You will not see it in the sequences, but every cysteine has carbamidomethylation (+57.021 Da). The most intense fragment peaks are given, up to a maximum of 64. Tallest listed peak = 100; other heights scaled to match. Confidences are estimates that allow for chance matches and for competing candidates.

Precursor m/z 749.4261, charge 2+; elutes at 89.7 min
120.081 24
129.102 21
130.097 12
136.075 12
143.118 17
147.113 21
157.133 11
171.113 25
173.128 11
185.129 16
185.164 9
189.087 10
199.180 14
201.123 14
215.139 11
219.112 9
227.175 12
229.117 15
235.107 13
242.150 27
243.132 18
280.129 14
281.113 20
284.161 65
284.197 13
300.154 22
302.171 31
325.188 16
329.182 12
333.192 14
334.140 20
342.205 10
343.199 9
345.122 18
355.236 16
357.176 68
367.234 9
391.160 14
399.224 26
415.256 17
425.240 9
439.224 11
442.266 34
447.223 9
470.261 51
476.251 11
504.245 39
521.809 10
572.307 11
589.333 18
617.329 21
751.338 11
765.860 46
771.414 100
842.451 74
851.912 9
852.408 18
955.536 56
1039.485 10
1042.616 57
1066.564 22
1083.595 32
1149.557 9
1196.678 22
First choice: STILQLAPQNVWK
Est. probability: 99%
Mass error: +1.7 ppm
Intensity explained: 35%
Bonds covered: 8 of 12
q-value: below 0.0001
Order not fixed by the main ion series: S1-T2, P8-V11
Peak assignments:
147.113 y1
333.192 y2
771.414 y6
842.451 y7
955.536 y8
1083.595 y9
1196.678 y10
189.087 b2
302.171 b3
415.256 b4
129.102 y1-H2O
1066.564 y9-NH3
284.161 b3-H2O
355.236 int(ILQ)

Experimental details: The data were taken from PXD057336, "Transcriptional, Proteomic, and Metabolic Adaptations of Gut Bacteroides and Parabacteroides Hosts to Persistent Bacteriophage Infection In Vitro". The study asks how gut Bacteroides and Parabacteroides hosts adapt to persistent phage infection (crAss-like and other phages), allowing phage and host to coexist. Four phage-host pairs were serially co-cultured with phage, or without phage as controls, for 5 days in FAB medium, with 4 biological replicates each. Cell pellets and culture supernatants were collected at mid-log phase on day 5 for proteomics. Digestion was done with trypsin. These are HCD spectra acquired on Orbitrap Exploris 480.